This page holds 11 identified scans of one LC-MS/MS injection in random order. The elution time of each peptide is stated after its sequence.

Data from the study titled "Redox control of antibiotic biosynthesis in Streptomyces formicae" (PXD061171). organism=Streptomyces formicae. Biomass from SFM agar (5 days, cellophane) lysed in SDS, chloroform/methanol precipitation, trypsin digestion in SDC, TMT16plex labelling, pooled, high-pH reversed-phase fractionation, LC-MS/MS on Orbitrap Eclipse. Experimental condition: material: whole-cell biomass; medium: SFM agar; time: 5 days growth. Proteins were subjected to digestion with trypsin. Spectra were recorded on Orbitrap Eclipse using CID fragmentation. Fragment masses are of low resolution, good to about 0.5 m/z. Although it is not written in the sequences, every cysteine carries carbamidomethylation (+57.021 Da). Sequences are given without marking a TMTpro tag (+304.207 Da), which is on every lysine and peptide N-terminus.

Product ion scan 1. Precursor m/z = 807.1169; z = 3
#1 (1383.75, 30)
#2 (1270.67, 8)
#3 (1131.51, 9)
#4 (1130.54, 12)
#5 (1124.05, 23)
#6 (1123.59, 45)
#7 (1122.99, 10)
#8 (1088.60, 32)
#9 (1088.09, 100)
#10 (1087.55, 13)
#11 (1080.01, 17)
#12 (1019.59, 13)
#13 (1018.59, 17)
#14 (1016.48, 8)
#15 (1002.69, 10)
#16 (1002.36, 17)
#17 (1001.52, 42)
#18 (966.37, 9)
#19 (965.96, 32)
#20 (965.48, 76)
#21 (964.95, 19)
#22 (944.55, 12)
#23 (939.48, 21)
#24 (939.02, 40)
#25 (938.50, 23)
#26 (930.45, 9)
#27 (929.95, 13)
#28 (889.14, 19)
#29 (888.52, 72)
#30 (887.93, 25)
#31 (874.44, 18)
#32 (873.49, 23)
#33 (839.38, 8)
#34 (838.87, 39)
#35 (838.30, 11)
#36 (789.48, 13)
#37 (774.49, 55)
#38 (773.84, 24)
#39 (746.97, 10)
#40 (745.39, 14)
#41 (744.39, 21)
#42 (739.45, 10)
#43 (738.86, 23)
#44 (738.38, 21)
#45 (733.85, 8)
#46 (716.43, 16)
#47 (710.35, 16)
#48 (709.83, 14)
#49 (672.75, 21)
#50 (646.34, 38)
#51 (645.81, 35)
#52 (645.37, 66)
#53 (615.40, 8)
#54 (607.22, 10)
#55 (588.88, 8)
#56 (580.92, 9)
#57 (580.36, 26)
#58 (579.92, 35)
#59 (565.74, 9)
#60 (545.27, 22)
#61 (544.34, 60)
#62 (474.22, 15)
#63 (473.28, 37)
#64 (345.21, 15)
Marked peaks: {"345.21": "y3+", "473.28": "y4+", "474.22": "y4+ 13C", "544.34": "y5+", "545.27": "y5+ 13C", "565.74": "y11++", "645.37": "y6+", "645.81": "b10++", "709.83": "b11++", "738.38": "b12++", "744.39": "y7+", "773.84": "b13++", "838.87": "b14++", "873.49": "y8+", "887.93": "b15++", "938.50": "b16++", "944.55": "y9+", "1001.52": "y10+", "1002.36": "y10+ 13C", "1018.59": "b7+", "1019.59": "b7+ 13C", "1088.09": "b19++", "1123.59": "b20++", "1130.54": "y11+", "1131.51": "y11+ 13C", "1383.75": "y14-H2O+"}
Suggested sequence: EVATTVISALEGAEVTAQVAR
Estimated probability: 0.99
Competing matches: none
Recorded at 102.6 min

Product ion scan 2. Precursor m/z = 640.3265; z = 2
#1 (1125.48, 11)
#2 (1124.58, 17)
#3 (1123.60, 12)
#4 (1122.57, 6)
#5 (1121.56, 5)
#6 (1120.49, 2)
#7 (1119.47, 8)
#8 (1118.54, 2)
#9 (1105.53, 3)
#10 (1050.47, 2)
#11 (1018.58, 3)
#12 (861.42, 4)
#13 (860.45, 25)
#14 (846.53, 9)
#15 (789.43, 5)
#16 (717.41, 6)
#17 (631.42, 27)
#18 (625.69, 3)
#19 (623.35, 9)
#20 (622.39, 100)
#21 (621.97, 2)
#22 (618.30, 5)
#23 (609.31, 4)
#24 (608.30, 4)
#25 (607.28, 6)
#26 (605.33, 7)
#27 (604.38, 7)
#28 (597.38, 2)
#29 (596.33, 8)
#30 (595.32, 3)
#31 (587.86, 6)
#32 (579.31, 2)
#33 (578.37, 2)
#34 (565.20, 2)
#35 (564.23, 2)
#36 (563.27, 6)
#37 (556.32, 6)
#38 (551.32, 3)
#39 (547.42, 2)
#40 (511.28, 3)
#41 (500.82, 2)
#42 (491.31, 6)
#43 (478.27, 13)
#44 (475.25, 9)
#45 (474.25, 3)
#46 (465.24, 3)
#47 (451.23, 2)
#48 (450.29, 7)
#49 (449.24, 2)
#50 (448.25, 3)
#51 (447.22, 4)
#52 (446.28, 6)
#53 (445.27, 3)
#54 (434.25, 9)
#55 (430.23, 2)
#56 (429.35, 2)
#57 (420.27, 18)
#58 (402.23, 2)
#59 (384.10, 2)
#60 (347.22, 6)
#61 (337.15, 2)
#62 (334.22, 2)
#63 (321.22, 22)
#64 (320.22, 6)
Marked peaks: {"420.27": "b1+", "434.25": "y4+", "491.31": "b2+", "563.27": "y5+", "564.23": "y5+ 13C", "631.42": "p-H2O++", "717.41": "b4+", "789.43": "y7+", "846.53": "b5+", "860.45": "y8+", "861.42": "y8+ 13C", "1018.58": "b7+", "1105.53": "b8+"}
Suggested sequence: DAPEETASR
Estimated probability: 0.99
Competing matches: none
Recorded at 31.8 min

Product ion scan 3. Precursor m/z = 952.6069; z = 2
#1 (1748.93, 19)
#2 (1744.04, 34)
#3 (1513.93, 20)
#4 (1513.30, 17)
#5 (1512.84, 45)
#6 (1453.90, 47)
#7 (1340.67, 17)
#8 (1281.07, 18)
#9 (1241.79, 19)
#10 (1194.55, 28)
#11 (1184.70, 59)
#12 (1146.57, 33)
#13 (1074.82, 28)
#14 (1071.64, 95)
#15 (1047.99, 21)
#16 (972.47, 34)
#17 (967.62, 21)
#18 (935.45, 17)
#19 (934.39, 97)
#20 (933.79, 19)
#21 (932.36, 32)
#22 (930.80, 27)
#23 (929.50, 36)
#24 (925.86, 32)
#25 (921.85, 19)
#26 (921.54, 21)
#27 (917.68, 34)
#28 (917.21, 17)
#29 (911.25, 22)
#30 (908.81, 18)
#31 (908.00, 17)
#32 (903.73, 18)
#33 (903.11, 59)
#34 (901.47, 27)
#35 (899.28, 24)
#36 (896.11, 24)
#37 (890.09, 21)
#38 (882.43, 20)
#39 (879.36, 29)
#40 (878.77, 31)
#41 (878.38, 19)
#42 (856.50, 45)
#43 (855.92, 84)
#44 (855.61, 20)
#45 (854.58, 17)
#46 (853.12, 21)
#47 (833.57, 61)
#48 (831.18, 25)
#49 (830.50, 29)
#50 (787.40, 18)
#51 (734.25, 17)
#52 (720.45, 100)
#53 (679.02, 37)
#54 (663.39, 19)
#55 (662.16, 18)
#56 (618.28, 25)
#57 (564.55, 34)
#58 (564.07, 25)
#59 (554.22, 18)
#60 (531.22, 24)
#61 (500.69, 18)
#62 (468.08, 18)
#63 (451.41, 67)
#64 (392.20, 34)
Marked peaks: {"392.20": "b1+", "451.41": "y1+", "564.55": "y2+", "618.28": "b3+", "663.39": "y3+", "720.45": "y4+", "830.50": "b5+", "833.57": "y5+", "901.47": "b6+", "972.47": "b7+", "1071.64": "b8+", "1074.82": "y8+", "1184.70": "b9+", "1241.79": "b10+", "1340.67": "b11+", "1453.90": "b12+", "1512.84": "y12+"}
Suggested sequence: SPELVAAVLGVLK
Estimated probability: 0.99
Competing matches: none
Recorded at 109.3 min

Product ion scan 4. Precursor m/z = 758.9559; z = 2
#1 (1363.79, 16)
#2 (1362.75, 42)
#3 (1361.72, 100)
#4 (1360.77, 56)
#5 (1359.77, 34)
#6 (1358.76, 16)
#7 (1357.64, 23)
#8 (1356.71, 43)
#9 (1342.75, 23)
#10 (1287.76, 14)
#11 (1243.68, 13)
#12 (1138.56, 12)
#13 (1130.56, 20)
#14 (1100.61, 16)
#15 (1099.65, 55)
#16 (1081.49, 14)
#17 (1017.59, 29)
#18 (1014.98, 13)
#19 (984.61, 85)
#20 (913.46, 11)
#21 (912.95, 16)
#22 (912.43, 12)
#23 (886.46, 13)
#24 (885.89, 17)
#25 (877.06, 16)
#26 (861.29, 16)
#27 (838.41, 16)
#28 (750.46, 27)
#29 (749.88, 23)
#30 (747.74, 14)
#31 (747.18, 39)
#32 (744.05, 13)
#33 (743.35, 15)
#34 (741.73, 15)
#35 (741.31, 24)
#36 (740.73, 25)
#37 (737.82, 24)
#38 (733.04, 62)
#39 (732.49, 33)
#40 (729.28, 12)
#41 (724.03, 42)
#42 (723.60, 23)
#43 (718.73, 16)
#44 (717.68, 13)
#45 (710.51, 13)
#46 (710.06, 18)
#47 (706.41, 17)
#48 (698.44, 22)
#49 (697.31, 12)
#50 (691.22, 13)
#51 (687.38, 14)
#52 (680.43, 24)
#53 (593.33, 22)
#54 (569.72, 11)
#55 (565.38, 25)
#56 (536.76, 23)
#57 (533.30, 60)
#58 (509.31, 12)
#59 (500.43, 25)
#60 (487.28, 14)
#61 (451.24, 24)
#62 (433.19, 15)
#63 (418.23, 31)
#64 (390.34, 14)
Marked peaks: {"390.34": "a1+", "418.23": "b1+", "500.43": "y4+", "533.30": "b2+", "749.88": "p-H2O++", "984.61": "y9+", "1017.59": "b7+", "1099.65": "y10+", "1100.61": "y10+ 13C", "1130.56": "b8+", "1243.68": "b9+", "1342.75": "b10+"}
Suggested sequence: IDAGNLELIVR
Estimated probability: 0.99
Competing matches: none
Recorded at 83.9 min

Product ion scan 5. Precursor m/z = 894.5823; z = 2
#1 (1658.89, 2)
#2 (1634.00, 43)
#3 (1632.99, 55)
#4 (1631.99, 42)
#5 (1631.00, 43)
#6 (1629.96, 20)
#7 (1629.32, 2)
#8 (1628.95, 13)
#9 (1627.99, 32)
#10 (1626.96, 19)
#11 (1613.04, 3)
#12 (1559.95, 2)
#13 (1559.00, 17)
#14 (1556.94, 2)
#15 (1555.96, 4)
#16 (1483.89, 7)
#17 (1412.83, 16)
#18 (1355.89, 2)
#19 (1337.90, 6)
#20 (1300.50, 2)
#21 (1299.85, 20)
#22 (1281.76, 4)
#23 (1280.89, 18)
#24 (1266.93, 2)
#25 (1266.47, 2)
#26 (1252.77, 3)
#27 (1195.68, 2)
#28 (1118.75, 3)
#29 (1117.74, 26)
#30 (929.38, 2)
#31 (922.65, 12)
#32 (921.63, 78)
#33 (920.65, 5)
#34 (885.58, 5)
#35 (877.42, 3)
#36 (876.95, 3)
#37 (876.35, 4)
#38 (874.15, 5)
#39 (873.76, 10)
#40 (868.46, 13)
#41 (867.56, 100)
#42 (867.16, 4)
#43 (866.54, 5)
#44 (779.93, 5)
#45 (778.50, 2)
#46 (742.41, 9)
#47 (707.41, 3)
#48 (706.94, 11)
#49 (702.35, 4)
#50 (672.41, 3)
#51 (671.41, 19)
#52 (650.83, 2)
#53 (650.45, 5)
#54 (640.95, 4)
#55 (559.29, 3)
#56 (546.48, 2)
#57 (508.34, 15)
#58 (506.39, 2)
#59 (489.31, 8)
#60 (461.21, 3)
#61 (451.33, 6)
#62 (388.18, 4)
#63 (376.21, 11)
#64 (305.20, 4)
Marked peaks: {"376.21": "b1+", "451.33": "y1+", "461.21": "a2+", "489.31": "b2+", "508.34": "y2+", "640.95": "b6++", "650.45": "y6++", "671.41": "y3+", "672.41": "y3+ 13C", "706.94": "y7++", "867.56": "y5+", "868.46": "y5+ 13C", "885.58": "p-H2O++", "921.63": "b3+", "922.65": "b3+ 13C", "1117.74": "b5+", "1118.75": "b5+ 13C", "1252.77": "a6+", "1280.89": "b6+", "1281.76": "b6+ 13C", "1299.85": "y6+", "1337.90": "b7+", "1412.83": "y7+"}
Suggested sequence: ALKPVYGK
Estimated probability: 0.99
Competing matches: none
Recorded at 59.9 min

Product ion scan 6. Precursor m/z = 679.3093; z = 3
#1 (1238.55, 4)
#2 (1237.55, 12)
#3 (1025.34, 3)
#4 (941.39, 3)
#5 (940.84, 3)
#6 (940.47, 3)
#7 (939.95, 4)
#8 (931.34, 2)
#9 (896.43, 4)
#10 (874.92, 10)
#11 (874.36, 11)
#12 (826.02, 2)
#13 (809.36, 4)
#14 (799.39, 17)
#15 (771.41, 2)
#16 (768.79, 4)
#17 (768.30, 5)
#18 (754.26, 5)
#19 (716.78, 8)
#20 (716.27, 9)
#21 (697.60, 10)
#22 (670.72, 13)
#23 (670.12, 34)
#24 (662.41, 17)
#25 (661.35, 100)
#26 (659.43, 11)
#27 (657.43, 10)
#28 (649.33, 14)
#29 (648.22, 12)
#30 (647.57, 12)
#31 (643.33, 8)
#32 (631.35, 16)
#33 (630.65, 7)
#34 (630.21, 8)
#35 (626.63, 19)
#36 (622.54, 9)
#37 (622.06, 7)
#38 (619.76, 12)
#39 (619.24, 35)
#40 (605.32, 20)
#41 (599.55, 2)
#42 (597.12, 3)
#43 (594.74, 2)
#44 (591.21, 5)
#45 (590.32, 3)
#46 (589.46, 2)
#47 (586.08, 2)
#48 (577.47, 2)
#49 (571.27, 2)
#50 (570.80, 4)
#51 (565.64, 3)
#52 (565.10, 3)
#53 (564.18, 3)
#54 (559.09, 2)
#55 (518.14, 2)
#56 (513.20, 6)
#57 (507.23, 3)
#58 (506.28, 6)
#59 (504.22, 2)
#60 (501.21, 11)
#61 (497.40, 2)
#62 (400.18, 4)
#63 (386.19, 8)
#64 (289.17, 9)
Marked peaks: {"289.17": "y3+", "386.19": "y4-H2O+", "400.18": "b6++", "501.21": "y5+", "504.22": "y11-H2O++", "506.28": "b8++", "513.20": "y11++", "605.32": "b4+", "619.24": "y13++", "716.27": "y15++", "768.30": "b14++", "799.39": "b6+", "809.36": "y9+", "874.36": "b16++", "931.34": "b18++", "1025.34": "y11+", "1237.55": "y13+", "1238.55": "y13+ 13C"}
Suggested sequence: GAGDGHPDESGGGHPDGGR
Estimated probability: 0.99
Competing matches: none
Recorded at 23.0 min

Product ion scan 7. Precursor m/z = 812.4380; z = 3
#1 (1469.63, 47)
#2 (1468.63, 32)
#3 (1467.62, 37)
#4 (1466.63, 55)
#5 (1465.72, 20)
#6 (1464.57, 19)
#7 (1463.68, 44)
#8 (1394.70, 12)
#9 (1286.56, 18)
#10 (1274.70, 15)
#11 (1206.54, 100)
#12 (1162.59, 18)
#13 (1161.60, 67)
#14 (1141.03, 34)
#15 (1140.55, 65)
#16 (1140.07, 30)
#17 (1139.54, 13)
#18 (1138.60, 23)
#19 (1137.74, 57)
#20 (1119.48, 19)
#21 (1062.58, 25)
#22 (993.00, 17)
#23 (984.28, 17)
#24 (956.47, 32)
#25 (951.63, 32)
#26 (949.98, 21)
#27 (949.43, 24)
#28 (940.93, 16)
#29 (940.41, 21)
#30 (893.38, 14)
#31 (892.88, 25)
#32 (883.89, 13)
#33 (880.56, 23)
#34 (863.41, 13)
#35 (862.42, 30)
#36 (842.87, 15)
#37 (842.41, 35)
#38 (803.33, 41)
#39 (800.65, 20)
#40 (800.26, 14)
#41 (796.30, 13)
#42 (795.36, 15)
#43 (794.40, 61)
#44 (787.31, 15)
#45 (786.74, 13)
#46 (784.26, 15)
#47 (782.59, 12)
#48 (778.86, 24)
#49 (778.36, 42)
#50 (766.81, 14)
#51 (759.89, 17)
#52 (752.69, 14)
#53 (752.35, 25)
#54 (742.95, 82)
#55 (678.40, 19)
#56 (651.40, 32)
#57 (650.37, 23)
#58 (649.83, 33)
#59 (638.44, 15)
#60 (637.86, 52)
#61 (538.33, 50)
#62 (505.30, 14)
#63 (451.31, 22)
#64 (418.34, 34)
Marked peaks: {"451.31": "y1+", "538.33": "y2+", "637.86": "y9++", "649.83": "b9++", "651.40": "y3+", "678.40": "b10++ or y10-H2O++", "742.95": "b11++", "752.35": "y4+", "778.36": "b12++", "787.31": "y12++", "842.41": "b13++", "862.42": "b5+", "863.41": "b5+ 13C", "880.56": "y5+", "883.89": "b14-H2O++", "892.88": "b14++", "940.41": "b15-H2O++", "949.43": "b15++", "951.63": "y6+", "993.00": "b16++", "1062.58": "b7+ or y7-H2O+", "1137.74": "y8+", "1138.60": "y8+ 13C", "1161.60": "b8+", "1162.59": "b8+ 13C", "1274.70": "y9+"}
Suggested sequence: NLNTDEAVHGEAQTLSK
Estimated probability: 0.99
Competing matches: none
Recorded at 56.6 min

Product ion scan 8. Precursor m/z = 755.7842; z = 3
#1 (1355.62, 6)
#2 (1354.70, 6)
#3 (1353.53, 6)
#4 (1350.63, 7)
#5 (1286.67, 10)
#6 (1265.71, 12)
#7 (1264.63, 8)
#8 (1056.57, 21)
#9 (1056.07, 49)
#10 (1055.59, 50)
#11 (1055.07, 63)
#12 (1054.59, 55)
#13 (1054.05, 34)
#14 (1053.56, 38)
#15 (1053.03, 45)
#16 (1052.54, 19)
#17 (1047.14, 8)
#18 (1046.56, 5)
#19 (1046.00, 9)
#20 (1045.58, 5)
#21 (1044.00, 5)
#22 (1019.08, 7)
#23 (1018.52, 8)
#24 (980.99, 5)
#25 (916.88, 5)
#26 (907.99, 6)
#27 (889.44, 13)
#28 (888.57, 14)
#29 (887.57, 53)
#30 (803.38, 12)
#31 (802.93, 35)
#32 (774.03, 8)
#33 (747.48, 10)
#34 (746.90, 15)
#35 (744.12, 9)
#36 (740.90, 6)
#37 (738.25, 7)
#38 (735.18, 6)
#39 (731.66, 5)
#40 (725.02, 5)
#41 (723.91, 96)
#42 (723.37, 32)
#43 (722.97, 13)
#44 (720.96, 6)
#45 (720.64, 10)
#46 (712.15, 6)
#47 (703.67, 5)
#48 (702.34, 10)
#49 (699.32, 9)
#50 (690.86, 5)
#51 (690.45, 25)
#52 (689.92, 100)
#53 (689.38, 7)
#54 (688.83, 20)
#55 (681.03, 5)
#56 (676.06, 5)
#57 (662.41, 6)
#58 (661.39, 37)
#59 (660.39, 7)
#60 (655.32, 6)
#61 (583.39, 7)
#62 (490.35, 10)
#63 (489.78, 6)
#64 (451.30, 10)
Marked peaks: {"451.30": "y1+", "660.39": "y6++", "661.39": "y3+", "662.41": "y3+ 13C", "688.83": "y7++", "689.92": "b8++", "702.34": "b4-NH3+", "774.03": "y9++", "802.93": "b10++", "887.57": "y5+", "888.57": "y5+ 13C", "907.99": "b12++"}
Suggested sequence: NGNEGIGKPEPLK
Estimated probability: 0.99
Competing matches: none
Recorded at 58.8 min

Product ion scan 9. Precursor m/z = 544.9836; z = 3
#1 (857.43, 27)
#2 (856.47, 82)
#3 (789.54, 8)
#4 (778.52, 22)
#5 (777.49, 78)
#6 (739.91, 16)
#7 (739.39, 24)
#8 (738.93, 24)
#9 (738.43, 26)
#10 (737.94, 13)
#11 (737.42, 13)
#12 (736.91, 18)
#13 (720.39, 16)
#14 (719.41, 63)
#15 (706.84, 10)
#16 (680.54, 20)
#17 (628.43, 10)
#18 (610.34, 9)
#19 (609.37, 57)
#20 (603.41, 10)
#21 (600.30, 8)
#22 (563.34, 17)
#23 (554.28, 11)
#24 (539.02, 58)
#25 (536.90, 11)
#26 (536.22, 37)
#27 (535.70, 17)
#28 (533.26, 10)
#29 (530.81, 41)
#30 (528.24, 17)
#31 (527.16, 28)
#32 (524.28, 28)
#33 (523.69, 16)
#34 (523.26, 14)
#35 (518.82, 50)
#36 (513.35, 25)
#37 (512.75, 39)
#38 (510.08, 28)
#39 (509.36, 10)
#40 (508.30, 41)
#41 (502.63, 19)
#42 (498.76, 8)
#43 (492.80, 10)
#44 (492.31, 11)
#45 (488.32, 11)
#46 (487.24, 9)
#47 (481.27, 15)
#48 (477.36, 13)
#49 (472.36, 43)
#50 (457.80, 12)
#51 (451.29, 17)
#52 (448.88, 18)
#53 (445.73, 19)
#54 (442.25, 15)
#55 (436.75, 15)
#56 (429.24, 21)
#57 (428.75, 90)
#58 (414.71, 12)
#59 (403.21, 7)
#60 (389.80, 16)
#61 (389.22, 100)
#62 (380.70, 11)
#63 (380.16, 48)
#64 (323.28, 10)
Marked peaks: {"389.22": "y5++", "428.75": "b4++", "451.29": "y1+", "457.80": "y6++", "477.36": "b5++", "508.30": "y2+", "509.36": "y2+ 13C", "512.75": "b6++", "539.02": "p-H2O+++", "563.34": "b7++", "600.30": "y8++", "609.37": "y3+", "610.34": "y3+ 13C", "719.41": "b3+", "720.39": "b3+ 13C", "777.49": "y5+", "778.52": "y5+ 13C", "856.47": "b4+", "857.43": "b4+ 13C"}
Suggested sequence: EWVHPATGK
Estimated probability: 0.99
Competing matches: none
Recorded at 56.1 min

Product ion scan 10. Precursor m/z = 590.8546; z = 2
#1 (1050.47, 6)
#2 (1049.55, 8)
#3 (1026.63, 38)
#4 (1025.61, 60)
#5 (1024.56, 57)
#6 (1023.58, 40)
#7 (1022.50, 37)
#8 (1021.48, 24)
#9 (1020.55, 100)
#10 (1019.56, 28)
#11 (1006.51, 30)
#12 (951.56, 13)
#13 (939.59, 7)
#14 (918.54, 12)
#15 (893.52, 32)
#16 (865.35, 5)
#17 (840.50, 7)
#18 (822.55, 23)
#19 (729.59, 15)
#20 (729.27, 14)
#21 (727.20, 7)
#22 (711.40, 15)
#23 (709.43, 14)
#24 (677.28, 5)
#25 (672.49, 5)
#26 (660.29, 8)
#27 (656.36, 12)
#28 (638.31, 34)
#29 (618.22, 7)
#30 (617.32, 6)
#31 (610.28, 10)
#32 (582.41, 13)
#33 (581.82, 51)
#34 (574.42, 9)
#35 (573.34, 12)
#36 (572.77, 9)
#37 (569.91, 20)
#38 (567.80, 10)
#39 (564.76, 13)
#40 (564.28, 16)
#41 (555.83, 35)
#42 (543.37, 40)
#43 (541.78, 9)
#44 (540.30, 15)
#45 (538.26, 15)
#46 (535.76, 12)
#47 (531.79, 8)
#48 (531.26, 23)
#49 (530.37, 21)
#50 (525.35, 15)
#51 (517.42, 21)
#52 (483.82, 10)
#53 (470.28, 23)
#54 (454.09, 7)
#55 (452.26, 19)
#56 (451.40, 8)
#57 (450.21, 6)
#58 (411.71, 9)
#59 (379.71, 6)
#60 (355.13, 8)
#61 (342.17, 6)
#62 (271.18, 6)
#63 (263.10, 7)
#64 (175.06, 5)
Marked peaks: {"175.06": "y1+", "271.18": "y2-NH3+", "342.17": "y3-NH3+", "452.26": "b1+", "525.35": "y5-H2O+", "543.37": "y5+", "581.82": "p-H2O++", "610.28": "a3+", "638.31": "b3+", "672.49": "y6+", "709.43": "b4+", "711.40": "y7-H2O+", "822.55": "b5+", "893.52": "b6+", "1006.51": "b7+"}
Suggested sequence: FGEALALR
Estimated probability: 0.99
Competing matches: none
Recorded at 75.6 min

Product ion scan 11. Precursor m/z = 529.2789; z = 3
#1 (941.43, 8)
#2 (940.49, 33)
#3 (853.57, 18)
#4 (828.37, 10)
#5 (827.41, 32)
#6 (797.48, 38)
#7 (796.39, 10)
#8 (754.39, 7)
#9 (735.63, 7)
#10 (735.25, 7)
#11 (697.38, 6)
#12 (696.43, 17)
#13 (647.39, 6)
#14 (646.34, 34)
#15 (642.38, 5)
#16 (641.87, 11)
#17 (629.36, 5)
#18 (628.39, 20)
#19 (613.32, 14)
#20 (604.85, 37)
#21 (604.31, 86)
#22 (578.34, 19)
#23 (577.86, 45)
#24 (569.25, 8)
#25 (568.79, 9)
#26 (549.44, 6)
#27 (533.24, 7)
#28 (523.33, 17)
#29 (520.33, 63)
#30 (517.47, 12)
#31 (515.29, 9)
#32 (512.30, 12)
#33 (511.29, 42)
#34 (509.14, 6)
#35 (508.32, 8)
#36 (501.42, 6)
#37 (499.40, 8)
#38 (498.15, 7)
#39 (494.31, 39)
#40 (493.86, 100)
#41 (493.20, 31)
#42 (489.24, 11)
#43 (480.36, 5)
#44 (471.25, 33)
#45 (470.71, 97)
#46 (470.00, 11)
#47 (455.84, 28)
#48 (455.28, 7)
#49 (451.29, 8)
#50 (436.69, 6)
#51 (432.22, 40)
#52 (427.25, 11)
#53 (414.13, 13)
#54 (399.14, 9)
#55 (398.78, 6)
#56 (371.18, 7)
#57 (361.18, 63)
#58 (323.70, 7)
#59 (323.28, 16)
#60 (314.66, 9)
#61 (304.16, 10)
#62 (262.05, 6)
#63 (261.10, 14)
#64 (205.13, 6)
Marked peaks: {"304.16": "y2+", "314.66": "y6-H2O++", "323.70": "y6++", "361.18": "y3+", "371.18": "y7-H2O++", "414.13": "y4-H2O+ or b4++", "432.22": "y4+", "470.71": "b5++", "515.29": "y5-H2O+", "523.33": "p-H2O+++", "533.24": "y5+", "577.86": "b7++", "604.31": "b8-H2O++", "613.32": "b8++", "628.39": "y6-H2O+", "641.87": "b9++", "646.34": "y6+", "647.39": "y6+ 13C", "696.43": "b3+", "827.41": "b4+", "828.37": "b4+ 13C", "940.49": "b5+", "941.43": "b5+ 13C"}
Suggested sequence: EFDMLLTAGER
Estimated probability: 0.99
Competing matches: none
Recorded at 87.1 min